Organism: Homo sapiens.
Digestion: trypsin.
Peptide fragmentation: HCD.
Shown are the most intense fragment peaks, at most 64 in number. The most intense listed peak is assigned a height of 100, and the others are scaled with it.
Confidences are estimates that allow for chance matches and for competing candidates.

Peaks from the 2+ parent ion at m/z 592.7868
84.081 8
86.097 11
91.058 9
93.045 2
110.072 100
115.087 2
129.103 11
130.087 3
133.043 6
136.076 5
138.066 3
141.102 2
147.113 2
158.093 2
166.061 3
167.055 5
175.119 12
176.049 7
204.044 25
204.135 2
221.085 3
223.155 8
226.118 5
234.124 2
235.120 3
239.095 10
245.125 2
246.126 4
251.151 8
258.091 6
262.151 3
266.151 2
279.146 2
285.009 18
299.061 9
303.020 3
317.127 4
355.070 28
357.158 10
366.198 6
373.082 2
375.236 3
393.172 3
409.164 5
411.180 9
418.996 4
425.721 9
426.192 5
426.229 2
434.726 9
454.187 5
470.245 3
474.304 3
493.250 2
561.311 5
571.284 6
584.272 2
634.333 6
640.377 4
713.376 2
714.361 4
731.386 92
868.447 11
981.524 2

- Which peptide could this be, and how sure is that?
  (carb)-C(cam)LHPC(cam)VISR 99%

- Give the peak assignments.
  * 86.10 = imm(L/I)
* 110.07 = imm(H)
* 133.04 = imm(C(cam))
* 158.09 = y1-NH3
* 175.12 = y1
* 176.05 = a1
* 204.04 = b1
* 223.16 = LH-CO internal
* 235.12 = HP internal
* 245.13 = y2-NH3
* 251.15 = LH internal
* 258.09 = PC(cam) internal
* 262.15 = y2
* 317.13 = b2
* 357.16 = PC(cam)V internal
* 366.20 = y6++
* 375.24 = y3
* 425.72 = y7-H2O++
* 426.19 = a3
* 434.73 = y7++
* 454.19 = b3
* 470.25 = PC(cam)VI internal
* 474.30 = y4
* 584.27 = precursor-NH3++
* 634.33 = y5
* 713.38 = y6-H2O
* 714.36 = y6-NH3
* 731.39 = y6
* 868.45 = y7
* 981.52 = y8

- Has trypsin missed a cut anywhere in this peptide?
  No missed sites.

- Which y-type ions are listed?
  y1, y2, y3, y4, y5, y6, y7 and y8.

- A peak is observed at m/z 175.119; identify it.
  m/z 175.119 represents y1, namely the last residue (R), charge 1+.